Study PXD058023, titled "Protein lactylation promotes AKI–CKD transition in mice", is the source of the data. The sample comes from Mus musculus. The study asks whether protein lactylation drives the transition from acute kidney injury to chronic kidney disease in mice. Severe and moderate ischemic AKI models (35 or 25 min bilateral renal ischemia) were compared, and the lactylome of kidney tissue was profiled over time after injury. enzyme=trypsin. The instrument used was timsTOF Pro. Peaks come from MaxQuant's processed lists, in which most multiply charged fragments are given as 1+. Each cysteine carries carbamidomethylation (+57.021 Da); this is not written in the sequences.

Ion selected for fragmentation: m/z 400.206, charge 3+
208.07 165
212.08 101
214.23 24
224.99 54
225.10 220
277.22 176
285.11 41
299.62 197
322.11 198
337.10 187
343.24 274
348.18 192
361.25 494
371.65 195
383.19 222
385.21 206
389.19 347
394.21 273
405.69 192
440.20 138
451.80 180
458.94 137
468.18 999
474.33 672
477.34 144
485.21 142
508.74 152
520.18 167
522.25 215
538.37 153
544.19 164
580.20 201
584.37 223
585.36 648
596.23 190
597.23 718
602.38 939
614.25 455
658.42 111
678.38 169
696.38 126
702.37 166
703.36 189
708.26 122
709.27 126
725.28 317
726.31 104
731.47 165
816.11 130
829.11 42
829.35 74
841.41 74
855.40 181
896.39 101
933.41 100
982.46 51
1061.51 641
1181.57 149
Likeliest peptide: SHDQEQLK(+86.04)K, probability 0.60; SHDQEQLKK(+86.04), probability 0.30
Too few site-determining ions to place the modification firmly.
Source protein: Acyl-coenzyme A synthetase ACSM3, mitochondrial (Acsm3, Q3UNX5)
Position in protein: 526-534
Protein's organism: Mus musculus
Interpreted peaks, assuming the first: 468.18 [b4], 602.38 [y4], 597.23 [b5], 474.33 [y3], 585.36 [y4-17], 361.25 [y2], 725.28 [b6], 343.24 [y2-18], 394.21 [parent-18^3+], 584.37 [y4-18], 225.10 [b2], 580.20 [b5-17], 322.11 [b3-18], 708.26 [b6-17]